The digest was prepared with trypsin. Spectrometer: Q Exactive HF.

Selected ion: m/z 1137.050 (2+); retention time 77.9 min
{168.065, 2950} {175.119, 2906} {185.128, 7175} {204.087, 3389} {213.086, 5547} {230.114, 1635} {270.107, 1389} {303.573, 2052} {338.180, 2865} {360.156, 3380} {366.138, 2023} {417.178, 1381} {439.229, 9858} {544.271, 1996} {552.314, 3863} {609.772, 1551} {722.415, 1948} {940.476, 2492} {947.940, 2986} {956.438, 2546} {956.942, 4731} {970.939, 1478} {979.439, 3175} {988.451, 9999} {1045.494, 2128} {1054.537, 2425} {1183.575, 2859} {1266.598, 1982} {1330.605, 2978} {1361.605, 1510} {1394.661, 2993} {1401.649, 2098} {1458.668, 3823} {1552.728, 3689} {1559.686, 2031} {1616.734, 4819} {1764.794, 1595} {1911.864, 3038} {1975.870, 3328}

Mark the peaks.
y1 = 175.119, b2 = 185.128, internal PD = 213.086, internal TGA = 230.114, y2 = 338.180, internal PDF = 360.156, internal PDFG = 417.178, y3 = 439.229, y4 = 552.314, y6 = 722.415, y7 = 940.476, y17-H2O²⁺ = 979.439, y17²⁺ = 988.451, y8 = 1054.537, y9 = 1183.575, y10 = 1330.605, y12-CH4SO = 1394.661, y11 = 1401.649, y12 = 1458.668, y14-CH4SO = 1552.728, y13 = 1559.686, y14 = 1616.734, y17 = 1975.870

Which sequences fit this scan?
IAIPDFGTGAM(+15.99)ENW(+31.99)GLITYR
P(correct): 90%

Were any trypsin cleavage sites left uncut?
None present.

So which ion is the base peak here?
m/z 988.451 corresponds to y17²⁺, i.e. the last 17 residues (PDFGTGAMENWGLITYR), charge 2+.